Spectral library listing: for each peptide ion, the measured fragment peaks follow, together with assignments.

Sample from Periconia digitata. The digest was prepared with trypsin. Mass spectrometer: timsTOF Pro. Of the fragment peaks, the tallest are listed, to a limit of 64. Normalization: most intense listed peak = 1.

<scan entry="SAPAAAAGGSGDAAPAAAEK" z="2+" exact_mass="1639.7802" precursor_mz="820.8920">
<m_z>347.189 398.201 451.225 469.235 522.261 540.275 579.285 586.313 597.292 636.304 654.311 657.353 723.335 728.404 733.350 741.344 759.370 763.400 813.369 843.416 897.405 900.438 984.429 987.468 989.481 1037.458 1044.491 1055.469 1101.514 1137.585 1172.549 1224.555 1243.585 1314.618 1325.632 1365.624 1482.694 1622.754 1640.203 1640.774</m_z>
<intensity>0.018 0.028 0.049 0.059 0.034 0.109 0.018 0.151 0.054 0.010 0.037 0.027 0.012 0.019 0.011 0.032 0.014 0.012 0.010 0.022 0.016 0.078 0.019 0.038 0.010 0.011 0.097 0.075 0.251 0.013 0.132 0.011 0.098 0.043 0.040 0.011 0.770 0.061 0.011 1.000</intensity>
<assignment>"y3" "b5" "b6-H2O" "b6" "b7-H2O" "b7" "b8-H2O" "y6" "b8" "b9-H2O" "b9" "y7" "b10-H2O" "" "y18-NH3^2+" "b10" "" "" "" "y9" "" "y10" "b13" "y11" "" "b14-H2O" "y12" "b14" "y13" "" "y14" "" "y15" "y16" "" "b18" "y18" "" "" "parent"</assignment>
</scan>
ID confidence: 99%

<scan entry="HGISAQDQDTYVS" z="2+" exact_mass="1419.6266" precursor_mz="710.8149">
<m_z>235.140 263.097 266.112 327.123 355.162 358.192 407.090 419.192 476.701 479.205 492.206 504.722 505.228 509.219 513.245 526.736 528.738 565.252 576.252 584.256 585.759 591.685 595.285 596.298 600.753 607.248 617.286 626.770 640.274 649.795 692.321 700.332 722.291 726.353 740.292 791.394 827.356 837.380 858.449 907.372 917.373 918.364 921.324 934.473 952.402 1009.423 1017.421 1018.424 1020.506 1026.463 1035.446 1053.455 1147.394 1152.510 1153.535 1171.486 1187.584 1188.529 1198.508 1216.512 1315.584 1367.528 1385.572 1402.594</m_z>
<intensity>0.016 0.023 0.015 0.037 0.033 0.021 0.017 0.043 0.082 0.024 0.014 0.015 0.023 0.014 0.025 0.019 0.023 0.016 0.016 0.016 0.032 0.017 0.128 0.016 0.039 0.022 0.016 0.021 0.025 0.014 0.016 0.015 0.032 0.020 0.016 0.015 0.025 0.178 0.039 0.014 0.022 0.023 0.014 0.021 0.221 0.048 0.016 0.089 0.014 0.020 1.000 0.981 0.018 0.016 0.046 0.127 0.213 0.021 0.539 0.813 0.118 0.025 0.047 0.048</intensity>
<assignment>"" "" "" "" "b7^2+" "" "" "b8^2+" "b9^2+" "" "" "" "" "" "" "" "" "" "" "y5" "" "" "" "" "" "" "" "" "" "" "" "" "" "" "" "" "" "b8" "" "" "" "" "" "" "b9" "y9-NH3" "" "" "" "" "b10-H2O" "b10" "" "" "" "" "" "" "b11-H2O" "b11" "b12" "" "" ""</assignment>
</scan>
ID confidence: 99%